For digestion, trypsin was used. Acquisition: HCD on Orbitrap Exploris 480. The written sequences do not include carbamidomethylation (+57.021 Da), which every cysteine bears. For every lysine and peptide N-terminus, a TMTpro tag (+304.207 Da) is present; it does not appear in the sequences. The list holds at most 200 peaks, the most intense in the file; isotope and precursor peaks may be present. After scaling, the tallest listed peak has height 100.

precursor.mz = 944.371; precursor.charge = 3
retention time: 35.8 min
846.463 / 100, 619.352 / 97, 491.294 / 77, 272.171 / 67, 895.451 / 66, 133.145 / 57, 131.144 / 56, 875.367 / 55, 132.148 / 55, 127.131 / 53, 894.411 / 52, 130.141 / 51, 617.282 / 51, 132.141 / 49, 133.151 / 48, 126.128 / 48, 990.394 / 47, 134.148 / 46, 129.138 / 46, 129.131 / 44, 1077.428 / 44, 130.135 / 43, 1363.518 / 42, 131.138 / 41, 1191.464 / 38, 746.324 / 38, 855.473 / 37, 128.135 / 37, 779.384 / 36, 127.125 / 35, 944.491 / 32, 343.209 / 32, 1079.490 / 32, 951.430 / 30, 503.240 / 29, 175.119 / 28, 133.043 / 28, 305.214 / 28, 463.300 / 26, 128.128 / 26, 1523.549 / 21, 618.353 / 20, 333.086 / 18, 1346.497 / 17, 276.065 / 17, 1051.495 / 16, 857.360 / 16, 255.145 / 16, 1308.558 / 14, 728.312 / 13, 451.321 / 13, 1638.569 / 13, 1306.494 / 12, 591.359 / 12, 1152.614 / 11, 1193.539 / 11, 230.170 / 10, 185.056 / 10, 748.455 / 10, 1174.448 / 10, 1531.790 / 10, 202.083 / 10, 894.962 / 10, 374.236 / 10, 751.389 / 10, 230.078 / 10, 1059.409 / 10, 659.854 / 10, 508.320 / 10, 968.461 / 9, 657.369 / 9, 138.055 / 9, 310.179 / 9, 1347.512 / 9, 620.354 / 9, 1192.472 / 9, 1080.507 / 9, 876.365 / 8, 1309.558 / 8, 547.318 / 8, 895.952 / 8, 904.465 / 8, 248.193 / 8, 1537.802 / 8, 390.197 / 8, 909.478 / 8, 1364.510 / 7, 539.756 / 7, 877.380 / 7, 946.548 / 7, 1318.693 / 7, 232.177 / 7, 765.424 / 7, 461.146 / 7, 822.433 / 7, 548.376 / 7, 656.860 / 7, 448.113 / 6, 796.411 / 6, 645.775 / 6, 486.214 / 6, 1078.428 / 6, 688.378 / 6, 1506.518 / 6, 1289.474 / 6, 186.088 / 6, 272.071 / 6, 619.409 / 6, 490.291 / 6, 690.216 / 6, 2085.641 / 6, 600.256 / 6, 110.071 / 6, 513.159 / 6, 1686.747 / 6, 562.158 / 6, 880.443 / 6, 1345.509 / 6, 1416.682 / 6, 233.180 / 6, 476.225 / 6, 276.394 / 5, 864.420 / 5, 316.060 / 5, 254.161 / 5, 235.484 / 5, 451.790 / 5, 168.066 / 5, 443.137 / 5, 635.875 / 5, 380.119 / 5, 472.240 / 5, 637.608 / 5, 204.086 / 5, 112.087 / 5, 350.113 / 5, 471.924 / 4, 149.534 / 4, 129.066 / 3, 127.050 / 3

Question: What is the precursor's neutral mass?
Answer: The m/z less the proton mass (1.00728), all multiplied by 3, is 2830.091 Da.

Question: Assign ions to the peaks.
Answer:
| m/z | ion |
|---|---|
| 175.119 | y1 |
| 272.171 | y2 |
| 343.209 | y3 |
| 503.240 | y4 |
| 617.282 | y5 |
| 746.324 | y6 |
| 875.367 | y7 |
| 990.394 | y8 |
| 1077.428 | y9 |
| 1191.464 | y10 |
| 1306.494 | y11 |
| 1363.518 | y12 |
| 1523.549 | y13 |
| 1638.569 | y14 |
| 491.294 | b1 |
| 619.352 | b2 |
| 779.384 | b3 |
| 894.411 | b4 |
| 951.430 | b5 |
| 1079.490 | b6 |
| 1193.539 | b7 |
| 1308.558 | b8 |
| 254.161 | y2-H2O |
| 255.145 | y2-NH3 |
| 486.214 | y4-NH3 |
| 600.256 | y5-NH3 |
| 728.312 | y6-H2O |
| 857.360 | y7-H2O |
| 1059.409 | y9-H2O |
| 1174.448 | y10-NH3 |
| 1289.474 | y11-NH3 |
| 1345.509 | y12-H2O |
| 1346.497 | y12-NH3 |
| 1506.518 | y13-NH3 |
| 877.380 | b4-NH3 |
| 463.300 | a1 |
| 591.359 | a2 |
| 751.389 | a3 |
| 1051.495 | a6 |
| 186.088 | int. GQ |
| 202.083 | int. NS |
| 230.078 | int. ND |
| 276.065 | int. CD |
| 333.086 | int. CDG |
| 448.113 | int. DCGD |
| 461.146 | int. QCDG |
| 112.087 | immonium R-NH3 |
| 133.043 | immonium C(cam) |
| 305.214 | tag ion |
| 126.128 | tag reporter |
| 127.125 | tag reporter |
| 127.131 | tag reporter |
| 128.128 | tag reporter |
| 128.135 | tag reporter |
| 129.131 | tag reporter |
| 129.138 | tag reporter |
| 130.135 | tag reporter |
| 130.141 | tag reporter |
| 131.138 | tag reporter |
| 131.144 | tag reporter |
| 132.141 | tag reporter |
| 132.148 | tag reporter |
| 133.145 | tag reporter |
| 133.151 | tag reporter |
| 134.148 | tag reporter |
| 620.354 | b2 iso1 |
| 876.365 | y7 iso1 |
| 1078.428 | y9 iso1 |
| 1192.472 | y10 iso1 |
| 1309.558 | b8 iso1 |
| 1347.512 | y12-NH3 iso1 |
| 1364.510 | y12 iso1 |

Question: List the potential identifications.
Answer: WQCDGQNDCGDNSDEENCAPR
Probability: 99%
Other contenders: -